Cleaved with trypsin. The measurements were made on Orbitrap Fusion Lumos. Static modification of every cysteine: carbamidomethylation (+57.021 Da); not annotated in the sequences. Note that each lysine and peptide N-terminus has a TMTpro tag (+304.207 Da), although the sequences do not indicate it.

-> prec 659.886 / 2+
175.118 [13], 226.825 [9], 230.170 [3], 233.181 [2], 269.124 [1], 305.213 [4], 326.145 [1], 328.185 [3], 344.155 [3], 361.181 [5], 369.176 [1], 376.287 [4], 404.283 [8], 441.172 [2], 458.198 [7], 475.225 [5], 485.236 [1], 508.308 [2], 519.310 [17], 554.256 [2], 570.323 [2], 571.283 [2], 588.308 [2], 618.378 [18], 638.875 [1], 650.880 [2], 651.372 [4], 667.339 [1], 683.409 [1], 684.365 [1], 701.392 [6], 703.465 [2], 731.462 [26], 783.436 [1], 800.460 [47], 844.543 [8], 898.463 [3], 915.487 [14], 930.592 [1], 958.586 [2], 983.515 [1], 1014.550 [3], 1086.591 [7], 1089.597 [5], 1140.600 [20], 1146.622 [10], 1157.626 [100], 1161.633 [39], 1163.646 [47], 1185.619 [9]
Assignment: VDVLINGER [0.99]
Bond coverage: 7 of 8; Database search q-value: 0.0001; Precursor neutral mass: 1317.757 Da
Annotated peaks:
- y1, 175.118
- tag ion, 305.213
- internal-DVL, 328.185
- y3-NH3, 344.155
- y3, 361.181
- a1, 376.287
- b1, 404.283
- y4-NH3, 458.198
- y4, 475.225
- b2, 519.310
- y5-NH3, 571.283
- y5, 588.308
- b3, 618.378
- p-H2O++, 650.880
- p-NH3++, 651.372
- y6-NH3, 684.365
- y6, 701.392
- a4, 703.465
- b4, 731.462
- y7-NH3, 783.436
- y7, 800.460
- b5, 844.543
- y8-NH3, 898.463
- y8, 915.487
- a6, 930.592
- b6, 958.586